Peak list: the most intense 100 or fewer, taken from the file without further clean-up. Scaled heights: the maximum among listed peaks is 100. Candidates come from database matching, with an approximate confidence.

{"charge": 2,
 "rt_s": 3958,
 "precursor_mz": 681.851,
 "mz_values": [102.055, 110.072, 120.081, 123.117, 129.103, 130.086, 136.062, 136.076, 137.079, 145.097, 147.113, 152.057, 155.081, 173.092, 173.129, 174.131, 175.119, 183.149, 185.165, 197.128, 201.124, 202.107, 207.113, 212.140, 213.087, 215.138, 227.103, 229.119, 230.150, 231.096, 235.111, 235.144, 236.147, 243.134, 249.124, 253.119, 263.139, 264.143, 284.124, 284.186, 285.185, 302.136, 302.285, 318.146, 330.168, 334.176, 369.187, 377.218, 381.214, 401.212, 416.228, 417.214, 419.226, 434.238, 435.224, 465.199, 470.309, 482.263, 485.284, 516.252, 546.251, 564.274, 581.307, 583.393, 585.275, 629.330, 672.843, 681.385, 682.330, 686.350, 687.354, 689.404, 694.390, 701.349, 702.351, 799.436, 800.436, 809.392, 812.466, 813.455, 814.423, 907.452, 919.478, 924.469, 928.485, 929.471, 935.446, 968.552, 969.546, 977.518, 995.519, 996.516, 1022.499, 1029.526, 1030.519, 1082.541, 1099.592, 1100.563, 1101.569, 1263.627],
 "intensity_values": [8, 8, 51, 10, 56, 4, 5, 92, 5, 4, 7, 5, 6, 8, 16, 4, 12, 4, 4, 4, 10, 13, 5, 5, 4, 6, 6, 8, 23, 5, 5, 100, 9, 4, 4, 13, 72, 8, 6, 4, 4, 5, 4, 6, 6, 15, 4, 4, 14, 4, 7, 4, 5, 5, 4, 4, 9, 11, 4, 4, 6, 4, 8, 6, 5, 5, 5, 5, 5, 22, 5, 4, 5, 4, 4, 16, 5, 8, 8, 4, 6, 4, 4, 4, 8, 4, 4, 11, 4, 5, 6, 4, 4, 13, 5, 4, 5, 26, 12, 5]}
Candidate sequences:
  VYATEIGFTKFS (0.99)
Explained intensity: 62%; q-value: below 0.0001; From protein: Similar to ribosomal protein S29 (Esi_0134_0071, D7FJK2); Position in protein: 87-98; Order not fixed by the main ion series: F11-S12
Peak identities: 102.055 is imm(E) | 120.081 is imm(F) | 136.076 is imm(Y) | 137.079 is imm(Y) isotope | 145.097 is int AT-28 | 155.081 is int AT-18 | 173.092 is int AT | 212.140 is int TK-18 | 213.087 is int TE-18 | 215.138 is int EI-28 | 230.150 is int TK | 231.096 is int TE | 235.111 is y2-18 | 235.144 is a2 | 236.147 is a2 isotope | 243.134 is int EI | 249.124 is int FT | 253.119 is y2 | 263.139 is b2 | 264.143 is b2 isotope | 284.124 is int ATE-18 | 302.136 is int ATE | 334.176 is b3 | 377.218 is int FTK | 381.214 is y3 | 417.214 is b4-18 | 434.238 is int GFTK | 435.224 is b4 | 465.199 is int YATE | 482.263 is y4 | 546.251 is b5-18 | 629.330 is y5 | 672.843 is precursor-18^2+ | 686.350 is y6 | 687.354 is y6 isotope | 799.436 is y7 | 800.436 is y7 isotope | 928.485 is y8 | 1029.526 is y9 | 1100.563 is y10 | 1101.569 is y10 isotope | 1263.627 is y11

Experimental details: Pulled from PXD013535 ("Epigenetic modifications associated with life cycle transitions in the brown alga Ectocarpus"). Source organism: Ectocarpus siliculosus. Protease: trypsin. Fragment spectra were generated by HCD and measured on Q Exactive HF-X.